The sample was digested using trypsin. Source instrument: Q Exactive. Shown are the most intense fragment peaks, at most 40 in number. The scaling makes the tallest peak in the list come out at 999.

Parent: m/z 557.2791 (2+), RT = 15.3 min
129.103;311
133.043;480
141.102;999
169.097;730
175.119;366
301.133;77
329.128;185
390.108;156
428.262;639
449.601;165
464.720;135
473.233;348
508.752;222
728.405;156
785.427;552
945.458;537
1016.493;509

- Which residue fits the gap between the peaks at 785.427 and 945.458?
  Gap of 160.031 observed, consistent with residue mass 160.031 for cysteine (C) with carbamidomethylation.

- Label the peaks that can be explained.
  175.12	y1 +R
428.26	y4 +PGV
728.41	y7 +GDK
785.43	y8 +G
945.46	y9 +C(+57.02)
473.23	y9 2+
1016.49	y10 +A
508.75	y10 2+
169.10	b2 +PA
329.13	b3 +C(+57.02)
464.72	y9-NH3 2+
141.10	a2
301.13	a3
390.11	int C(+57.02)GGD
133.04	C(cam) immonium

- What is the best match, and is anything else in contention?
  PAC(+57.02)GGDKPGVR
Confidence: very strong

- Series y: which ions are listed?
  y1, y4, y7, y8, y9 and y10.

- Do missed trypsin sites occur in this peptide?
  No site was missed.

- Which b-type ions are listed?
  b2 and b3.